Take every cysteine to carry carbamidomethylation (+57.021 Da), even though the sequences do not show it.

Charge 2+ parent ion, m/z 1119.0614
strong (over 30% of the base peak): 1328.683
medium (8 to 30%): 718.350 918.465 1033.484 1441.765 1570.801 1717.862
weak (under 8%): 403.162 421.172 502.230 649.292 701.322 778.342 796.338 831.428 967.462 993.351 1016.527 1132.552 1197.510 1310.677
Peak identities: 718.350 [y7] | 831.428 [y8 +L] | 918.465 [y9 +S] | 1033.484 [y10 +D] | 1132.552 [y11 +V] | 1328.683 [y13 +PV] | 1441.765 [y14 +L] | 1570.801 [y15 +E] | 1717.862 [y16 +F] | 421.172 [b4] | 796.338 [b7 +VFE] | 701.322 [y7-NH3] | 1310.677 [y13-H2O] | 403.162 [b4-H2O] | 502.230 [b5-H2O] | 649.292 [b6-H2O] | 778.342 [b7-H2O]
Peptide matches:
- DGFTVFELPVVDSLPSSGSQR, probability 99%
Molecular formula: C99H153N25O34; Monoisotopic mass: 2236.1012 Da; Mass error: +3.2 ppm; Taxon: Toxoplasma gondii

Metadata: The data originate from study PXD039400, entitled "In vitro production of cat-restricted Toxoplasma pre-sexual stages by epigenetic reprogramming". Species listed for the study: Homo sapiens and Toxoplasma gondii RH. Conditions of this sample: strain: RH AP2XII-1 mAID / AP2XI-2 mAID; material: infected human foreskin fibroblast cells; genotype: AP2XII-1 and AP2XI-2 conditional double knockdown (auxin-inducible degron); treatment: indole-3-acetic acid (AP2 depletion); time: 48 h; medium: DMEM with 10% fetal bovine serum. Cleaved with trypsin. The peptides were measured on Q Exactive HF.